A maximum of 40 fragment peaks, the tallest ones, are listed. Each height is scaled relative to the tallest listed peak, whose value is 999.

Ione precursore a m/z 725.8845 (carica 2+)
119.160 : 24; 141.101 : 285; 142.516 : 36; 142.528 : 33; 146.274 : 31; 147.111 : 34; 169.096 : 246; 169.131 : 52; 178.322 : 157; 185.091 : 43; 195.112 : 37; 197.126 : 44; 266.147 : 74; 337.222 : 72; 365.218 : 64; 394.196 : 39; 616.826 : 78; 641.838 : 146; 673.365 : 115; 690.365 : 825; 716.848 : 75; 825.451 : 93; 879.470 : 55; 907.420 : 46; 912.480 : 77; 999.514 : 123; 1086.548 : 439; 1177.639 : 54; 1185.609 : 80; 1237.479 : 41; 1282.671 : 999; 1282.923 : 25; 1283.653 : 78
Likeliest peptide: APPVSSSPRPAGQIS
P(correct): 0.99
Could also be: -
Calculated monoisotopic mass: 1449.7576 Da
Precursor mass error: -2.2 ppm
Explained intensity: 85%
Precursor neutral mass: 1449.754 Da
Peptide ends: one end was not made by the enzyme
Order taken from the database: P8-R9, P10-Q13
Marked peaks: 1282.67 = y(13), 690.37 = y(14) 2+, 1086.55 = y(11), 141.10 = a(2), 169.10 = b(2), 641.84 = y(13) 2+, 999.51 = y(10), 673.37 = b(14) 2+, 825.45 = y(8), 1185.61 = y(12), 616.83 = b(13) 2+, 912.48 = y(9), 266.15 = b(3), 337.22 = a(4), 365.22 = b(4), 879.47 = b(9), 169.13 = internal PV-CO, 197.13 = internal PV, 185.09 = internal SP, 195.11 = internal PP

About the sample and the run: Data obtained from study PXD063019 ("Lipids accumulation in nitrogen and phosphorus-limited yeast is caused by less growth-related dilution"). Species listed for the study: Yarrowia lipolytica and Rhodotorula toruloides. Recorded for this sample: strain: IFO0880; material: cells; method: label-free data-dependent acquisition, Orbitrap Fusion Lumos. Peptides were generated by digestion with trypsin. Peptide fragmentation: HCD.